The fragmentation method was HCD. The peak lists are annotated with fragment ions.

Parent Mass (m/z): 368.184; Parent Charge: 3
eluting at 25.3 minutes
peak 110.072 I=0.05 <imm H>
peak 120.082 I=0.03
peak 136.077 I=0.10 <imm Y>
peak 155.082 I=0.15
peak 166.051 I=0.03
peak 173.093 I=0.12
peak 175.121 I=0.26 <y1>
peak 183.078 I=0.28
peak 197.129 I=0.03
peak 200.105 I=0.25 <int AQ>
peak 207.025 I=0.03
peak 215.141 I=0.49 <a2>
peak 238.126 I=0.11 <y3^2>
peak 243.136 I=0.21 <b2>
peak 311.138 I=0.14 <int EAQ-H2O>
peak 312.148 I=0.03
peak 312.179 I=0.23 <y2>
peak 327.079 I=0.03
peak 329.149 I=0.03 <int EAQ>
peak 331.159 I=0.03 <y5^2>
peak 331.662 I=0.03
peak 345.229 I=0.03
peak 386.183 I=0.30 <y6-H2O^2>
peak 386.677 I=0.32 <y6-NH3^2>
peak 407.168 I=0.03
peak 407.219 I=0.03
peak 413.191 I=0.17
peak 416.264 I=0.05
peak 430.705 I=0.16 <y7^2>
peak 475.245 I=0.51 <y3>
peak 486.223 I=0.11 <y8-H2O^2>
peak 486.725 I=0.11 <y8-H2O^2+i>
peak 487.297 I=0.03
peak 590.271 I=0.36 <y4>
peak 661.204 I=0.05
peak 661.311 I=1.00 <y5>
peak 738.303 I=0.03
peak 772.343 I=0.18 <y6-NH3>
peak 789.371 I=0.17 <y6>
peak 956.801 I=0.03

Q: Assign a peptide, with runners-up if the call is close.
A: LEAQADYHR
Confidence: 99%
Close rivals: nothing close

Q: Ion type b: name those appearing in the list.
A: b2.

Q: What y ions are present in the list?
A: y1, y2, y3, y4, y5, y6 and y7.

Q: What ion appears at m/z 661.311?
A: m/z 661.311 corresponds to y5, i.e. the last 5 residues (ADYHR), charge 1+.

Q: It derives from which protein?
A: Rho GTPase-activating protein 17 (ARHGAP17, Q68EM7), residues 216 to 224.